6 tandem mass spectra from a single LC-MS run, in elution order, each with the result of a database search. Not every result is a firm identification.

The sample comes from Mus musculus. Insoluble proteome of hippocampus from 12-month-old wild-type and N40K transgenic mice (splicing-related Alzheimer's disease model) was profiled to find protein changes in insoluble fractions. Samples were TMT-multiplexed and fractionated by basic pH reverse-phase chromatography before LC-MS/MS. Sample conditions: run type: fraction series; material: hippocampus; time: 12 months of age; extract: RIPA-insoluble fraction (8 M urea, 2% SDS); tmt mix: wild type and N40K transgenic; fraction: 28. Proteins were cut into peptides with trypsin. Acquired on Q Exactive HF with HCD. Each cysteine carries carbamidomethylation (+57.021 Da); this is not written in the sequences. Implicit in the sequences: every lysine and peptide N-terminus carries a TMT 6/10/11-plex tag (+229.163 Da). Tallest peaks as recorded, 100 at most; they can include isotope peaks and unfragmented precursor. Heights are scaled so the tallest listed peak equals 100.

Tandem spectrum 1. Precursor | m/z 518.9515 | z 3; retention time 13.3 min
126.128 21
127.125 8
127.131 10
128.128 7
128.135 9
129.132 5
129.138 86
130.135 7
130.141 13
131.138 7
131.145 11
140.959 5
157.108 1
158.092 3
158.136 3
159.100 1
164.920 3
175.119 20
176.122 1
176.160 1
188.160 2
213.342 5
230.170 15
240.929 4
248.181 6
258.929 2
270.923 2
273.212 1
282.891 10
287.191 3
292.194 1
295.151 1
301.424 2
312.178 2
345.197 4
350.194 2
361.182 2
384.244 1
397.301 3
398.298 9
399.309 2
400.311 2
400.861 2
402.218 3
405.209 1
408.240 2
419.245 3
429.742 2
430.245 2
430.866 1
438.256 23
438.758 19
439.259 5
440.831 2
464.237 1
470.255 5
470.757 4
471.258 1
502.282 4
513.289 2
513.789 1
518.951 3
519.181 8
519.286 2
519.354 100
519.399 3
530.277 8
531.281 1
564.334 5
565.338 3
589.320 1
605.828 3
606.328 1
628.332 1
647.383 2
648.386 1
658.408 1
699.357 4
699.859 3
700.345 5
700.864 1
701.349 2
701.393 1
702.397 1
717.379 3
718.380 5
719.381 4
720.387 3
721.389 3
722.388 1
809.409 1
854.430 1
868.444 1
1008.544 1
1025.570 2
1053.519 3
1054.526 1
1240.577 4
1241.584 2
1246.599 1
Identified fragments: 175.119 y1, 361.182 y3, 1025.570 y7, 513.289 y7^2+, 605.828 y9^2+, 345.197 b1, 402.218 b2, 530.277 b3, 700.345 b5, 157.108 y1-H2O, 158.092 y1-NH3, 419.245 y5-H2O^2+, 1008.544 y7-NH3, 589.320 b7-NH3^2+, 502.282 a3, 518.951 prec^3+, 230.170 cleaved tag, 126.128 tag reporter, 127.125 tag reporter, 127.131 tag reporter, 128.128 tag reporter, 128.135 tag reporter, 129.132 tag reporter, 129.138 tag reporter, 130.135 tag reporter, 130.141 tag reporter, 131.138 tag reporter, 131.145 tag reporter, 176.122 y1 isotope, 513.789 y7^2+ isotope, 519.286 prec^3+ isotope, 531.281 b3 isotope, 606.328 y9^2+ isotope, 701.349 b5 isotope
Shortlist:
1. DGQP[Oxidation]GHKGER: moderate, 70%
2. something else: very weak, 30%
Precursor neutral mass: 1553.833 Da

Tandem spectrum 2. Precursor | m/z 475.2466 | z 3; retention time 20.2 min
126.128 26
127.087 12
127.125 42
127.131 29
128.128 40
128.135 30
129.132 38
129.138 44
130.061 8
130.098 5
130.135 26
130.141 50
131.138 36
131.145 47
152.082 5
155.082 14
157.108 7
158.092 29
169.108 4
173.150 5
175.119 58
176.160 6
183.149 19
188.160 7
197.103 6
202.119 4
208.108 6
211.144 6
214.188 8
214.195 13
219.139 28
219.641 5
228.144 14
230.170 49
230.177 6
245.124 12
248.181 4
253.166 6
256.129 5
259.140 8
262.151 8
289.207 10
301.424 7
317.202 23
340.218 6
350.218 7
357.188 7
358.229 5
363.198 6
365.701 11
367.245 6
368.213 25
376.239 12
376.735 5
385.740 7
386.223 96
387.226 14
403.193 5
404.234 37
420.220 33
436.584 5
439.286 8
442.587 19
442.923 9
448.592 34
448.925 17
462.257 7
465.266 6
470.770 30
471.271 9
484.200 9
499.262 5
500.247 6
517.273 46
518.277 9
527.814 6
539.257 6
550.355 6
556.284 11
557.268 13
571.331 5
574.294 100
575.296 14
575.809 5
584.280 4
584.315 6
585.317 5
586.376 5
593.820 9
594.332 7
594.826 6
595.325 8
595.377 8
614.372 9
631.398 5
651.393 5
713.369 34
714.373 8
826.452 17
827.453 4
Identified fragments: 175.119 y1, 262.151 y2, 363.198 y3, 420.220 y4, 517.273 y5, 259.140 y5^2+, 574.294 y6, 365.701 y7^2+, 470.770 y9^2+, 317.202 b1, 484.200 b2, 157.108 y1-H2O, 158.092 y1-NH3, 245.124 y2-NH3, 403.193 y4-NH3, 499.262 y5-H2O, 500.247 y5-NH3, 556.284 y6-H2O, 557.268 y6-NH3, 713.369 y7-NH3, 357.188 y7-NH3^2+, 826.452 y8-NH3, 462.257 y9-NH3^2+, 386.223 b2-H3PO4, 376.735 b5-H3PO4^2+, 289.207 a1, 442.587 prec-H3PO4^3+, 127.087 int(GP-CO), 155.082 int(GP), 183.149 int(PL-CO), 211.144 int(PL), 256.129 int(PGT), 367.245 int(PLR), 230.170 cleaved tag, 126.128 tag reporter, 127.125 tag reporter, 127.131 tag reporter, 128.128 tag reporter, 128.135 tag reporter, 129.132 tag reporter, 129.138 tag reporter, 130.135 tag reporter, 130.141 tag reporter, 131.138 tag reporter, 131.145 tag reporter, 387.226 b2-H3PO4 isotope, 442.923 prec-H3PO4^3+ isotope, 471.271 y9^2+ isotope, 518.277 y5 isotope, 575.296 y6 isotope, 714.373 y7-NH3 isotope, 827.453 y8-NH3 isotope
Shortlist:
1. SS[Phospho]PLRGPGTSR: strong, 95%
Protein match: Myelin-associated oligodendrocyte basic protein (Mobp, Q9D2P8); Protein positions: 149-159; Precursor neutral mass: 1422.718 Da; Residues the ladder does not order: P3-L4

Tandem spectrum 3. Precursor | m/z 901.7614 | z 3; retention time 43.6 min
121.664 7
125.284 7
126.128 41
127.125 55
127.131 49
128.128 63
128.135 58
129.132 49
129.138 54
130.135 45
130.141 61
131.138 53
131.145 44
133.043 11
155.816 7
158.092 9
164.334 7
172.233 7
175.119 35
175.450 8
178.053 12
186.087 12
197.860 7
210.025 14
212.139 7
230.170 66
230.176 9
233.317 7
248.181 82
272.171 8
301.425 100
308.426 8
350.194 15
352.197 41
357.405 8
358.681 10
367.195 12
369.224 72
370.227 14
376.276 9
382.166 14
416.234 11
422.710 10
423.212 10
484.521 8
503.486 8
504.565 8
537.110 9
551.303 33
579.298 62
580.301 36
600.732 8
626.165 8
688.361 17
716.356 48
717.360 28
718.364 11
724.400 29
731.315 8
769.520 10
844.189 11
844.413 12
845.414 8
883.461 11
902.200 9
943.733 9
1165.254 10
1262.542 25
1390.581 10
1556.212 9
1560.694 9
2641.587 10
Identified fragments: 175.119 y1, 272.171 y2, 369.224 y3, 883.461 y8, 416.234 b2, 579.298 b3, 716.356 b4, 358.681 b4^2+, 844.413 b5, 422.710 b5^2+, 158.092 y1-NH3, 352.197 y3-NH3, 551.303 a3, 688.361 a4, 133.043 C(cam) immonium, 230.170 cleaved tag, 126.128 tag reporter, 127.125 tag reporter, 127.131 tag reporter, 128.128 tag reporter, 128.135 tag reporter, 129.132 tag reporter, 129.138 tag reporter, 130.135 tag reporter, 130.141 tag reporter, 131.138 tag reporter, 131.145 tag reporter, 370.227 y3 isotope, 423.212 b5^2+ isotope, 580.301 b3 isotope, 717.360 b4 isotope, 718.364 b4 2nd isotope, 845.414 b5 isotope
Shortlist:
1. EGYHQLNAGIEGCCSGIQEPPR via the M+2 peak: moderate, 75%
2. EGYHQLN[Deamidated]AGIEGCCSGIQEPPR via the M+1 peak: very weak, 10%
The extra dalton could be deamidation or an isotope peak.
Protein match: Protein Shroom2 (Shroom2, A2ALU4); Protein positions: 554-575; Precursor neutral mass: 2702.262 Da (M+2 peak)

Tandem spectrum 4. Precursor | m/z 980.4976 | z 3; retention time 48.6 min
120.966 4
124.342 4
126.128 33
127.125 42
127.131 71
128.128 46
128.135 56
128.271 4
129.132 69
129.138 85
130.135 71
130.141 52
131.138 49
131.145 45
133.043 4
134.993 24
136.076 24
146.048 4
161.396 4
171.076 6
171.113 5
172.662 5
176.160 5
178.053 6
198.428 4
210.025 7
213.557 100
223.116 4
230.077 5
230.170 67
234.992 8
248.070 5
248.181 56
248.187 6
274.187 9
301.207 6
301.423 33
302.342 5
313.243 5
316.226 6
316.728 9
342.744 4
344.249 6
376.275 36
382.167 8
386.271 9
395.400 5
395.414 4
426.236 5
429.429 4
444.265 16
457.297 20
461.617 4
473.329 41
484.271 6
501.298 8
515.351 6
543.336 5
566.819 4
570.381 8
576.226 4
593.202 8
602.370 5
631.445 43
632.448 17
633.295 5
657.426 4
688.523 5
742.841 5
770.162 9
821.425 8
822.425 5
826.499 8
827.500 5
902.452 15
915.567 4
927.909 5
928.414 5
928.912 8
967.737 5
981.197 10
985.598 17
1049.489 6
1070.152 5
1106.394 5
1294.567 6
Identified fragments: 376.275 y1, 631.445 y3, 316.226 y3^2+, 985.598 y7, 386.271 b1, 501.298 b2, 902.452 b6, 927.909 b14^2+, 515.351 y2-NH3, 826.499 y5-NH3, 484.271 b2-NH3, 133.043 C(cam) immonium, 136.076 Y immonium, 230.170 cleaved tag, 126.128 tag reporter, 127.125 tag reporter, 127.131 tag reporter, 128.128 tag reporter, 128.135 tag reporter, 129.132 tag reporter, 129.138 tag reporter, 130.135 tag reporter, 130.141 tag reporter, 131.138 tag reporter, 131.145 tag reporter, 316.728 y3^2+ isotope, 632.448 y3 isotope, 827.500 y5-NH3 isotope, 928.414 b14^2+ isotope, 928.912 b14^2+ 2nd isotope
Shortlist:
1. RDQSGEYECSALNDVAAPDVRK via the M+1 peak: strong, 85%
2. something else: very weak, 15%
Protein match: Opioid binding protein/cell adhesion molecule-like (Opcml, G5E8G3); Protein positions: 194-215; Precursor neutral mass: 2938.471 Da (M+1 peak); Residues the ladder does not order: Q3-E6, Y7-D14, A16-D19, V20-R21

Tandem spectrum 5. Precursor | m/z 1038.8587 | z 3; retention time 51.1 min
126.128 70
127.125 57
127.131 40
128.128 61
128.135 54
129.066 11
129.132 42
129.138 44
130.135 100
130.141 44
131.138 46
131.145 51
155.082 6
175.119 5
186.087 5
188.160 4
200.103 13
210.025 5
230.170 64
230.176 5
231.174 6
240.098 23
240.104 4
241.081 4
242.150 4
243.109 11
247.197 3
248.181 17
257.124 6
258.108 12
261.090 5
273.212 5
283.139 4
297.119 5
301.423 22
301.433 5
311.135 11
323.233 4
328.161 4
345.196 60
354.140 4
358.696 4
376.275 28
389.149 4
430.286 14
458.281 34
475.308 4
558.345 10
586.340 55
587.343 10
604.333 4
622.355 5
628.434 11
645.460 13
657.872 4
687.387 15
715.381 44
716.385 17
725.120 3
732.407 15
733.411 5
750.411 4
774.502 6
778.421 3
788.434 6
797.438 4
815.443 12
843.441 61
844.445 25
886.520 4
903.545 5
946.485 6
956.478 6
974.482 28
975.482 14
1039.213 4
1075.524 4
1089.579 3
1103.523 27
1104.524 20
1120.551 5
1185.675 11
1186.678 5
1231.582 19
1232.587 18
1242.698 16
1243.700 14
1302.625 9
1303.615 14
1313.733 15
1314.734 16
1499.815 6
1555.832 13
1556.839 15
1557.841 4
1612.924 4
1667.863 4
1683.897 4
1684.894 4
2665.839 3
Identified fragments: 376.275 y1, 645.460 y3, 323.233 y3^2+, 774.502 y4, 903.545 y5, 1185.675 y8, 1242.698 y9, 1313.733 y10, 1555.832 y13, 778.421 y13^2+, 1683.897 y14, 345.196 b1, 458.281 b2, 586.340 b3, 715.381 b4, 843.441 b5, 974.482 b6, 1103.523 b7, 1231.582 b8, 1302.625 b9, 628.434 y3-NH3, 886.520 y5-NH3, 956.478 b6-H2O, 430.286 a2, 558.345 a3, 687.387 a4, 815.443 a5, 946.485 a6, 1075.524 a7, 129.066 int(AG), 155.082 int(GP), 186.087 int(QG), 200.103 int(QA), 240.098 int(QE-H2O), 242.150 int(LQ), 243.109 int(QGG), 257.124 int(QQ), 258.108 int(QE), 261.090 int(ME), 283.139 int(PGQ), 328.161 int(QAQ), 389.149 int(EQM), 230.170 cleaved tag, 126.128 tag reporter, 127.125 tag reporter, 127.131 tag reporter, 128.128 tag reporter, 128.135 tag reporter, 129.132 tag reporter, 129.138 tag reporter, 130.135 tag reporter, 130.141 tag reporter, 131.138 tag reporter, 131.145 tag reporter, 231.174 cleaved tag isotope, 587.343 b3 isotope, 716.385 b4 isotope, 844.445 b5 isotope, 975.482 b6 isotope, 1104.524 b7 isotope, 1186.678 y8 isotope, 1232.587 b8 isotope, 1243.700 y9 isotope, 1314.734 y10 isotope, 1556.839 y13 isotope, 1557.841 y13 2nd isotope, 1684.894 y14 isotope
Shortlist:
1. DLQEQMEQAQQGGQAGPGQEELRK via the M+1 peak: weak, 60%
2. DLQEQMEQAQ[Deamidated]QGGQAGPGQEELRK: very weak, 20%
3. DLQEQMEQAQQ[Deamidated]GGQAGPGQEELRK: very weak, 15%
The extra dalton could be deamidation or an isotope peak.
Protein match: Nesprin-1 (Syne1, Q6ZWR6); Protein positions: 1291-1314; Precursor neutral mass: 3113.554 Da (M+1 peak)

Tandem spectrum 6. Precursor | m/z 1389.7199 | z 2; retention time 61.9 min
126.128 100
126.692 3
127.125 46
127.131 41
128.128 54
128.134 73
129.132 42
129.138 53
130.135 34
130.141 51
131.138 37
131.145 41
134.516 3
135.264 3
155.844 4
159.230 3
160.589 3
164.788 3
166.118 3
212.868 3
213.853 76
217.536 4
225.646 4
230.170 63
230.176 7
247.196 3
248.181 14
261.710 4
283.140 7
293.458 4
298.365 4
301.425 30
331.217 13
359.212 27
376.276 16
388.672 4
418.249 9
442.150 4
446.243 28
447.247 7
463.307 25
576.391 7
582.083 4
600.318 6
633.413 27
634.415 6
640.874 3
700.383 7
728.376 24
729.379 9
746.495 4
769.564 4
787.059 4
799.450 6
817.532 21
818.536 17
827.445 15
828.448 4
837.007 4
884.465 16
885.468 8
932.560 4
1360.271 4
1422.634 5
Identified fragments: 376.276 y1, 463.307 y2, 576.391 y3, 633.413 y4, 746.495 y5, 817.532 y6, 932.560 y7, 359.212 b1, 446.243 b2, 600.318 b4, 728.376 b5, 827.445 b6, 884.465 b7, 331.217 a1, 418.249 a2, 700.383 a5, 799.450 a6, 283.140 int(PGQ), 230.170 cleaved tag, 126.128 tag reporter, 127.125 tag reporter, 127.131 tag reporter, 128.128 tag reporter, 128.134 tag reporter, 129.132 tag reporter, 129.138 tag reporter, 130.135 tag reporter, 130.141 tag reporter, 131.138 tag reporter, 131.145 tag reporter, 447.247 b2 isotope, 634.415 y4 isotope, 729.379 b5 isotope, 818.536 y6 isotope, 828.448 b6 isotope, 885.468 b7 isotope
Shortlist:
1. ESPGQVGVSETENSSQDALGLSK via the M+1 peak: very strong, 98%
Protein match: Liprin-alpha 1 (Ppfia1, B8QI33); Protein positions: 859-881; Precursor neutral mass: 2777.425 Da (M+1 peak); Residues the ladder does not order: P3-G4, V8-Q16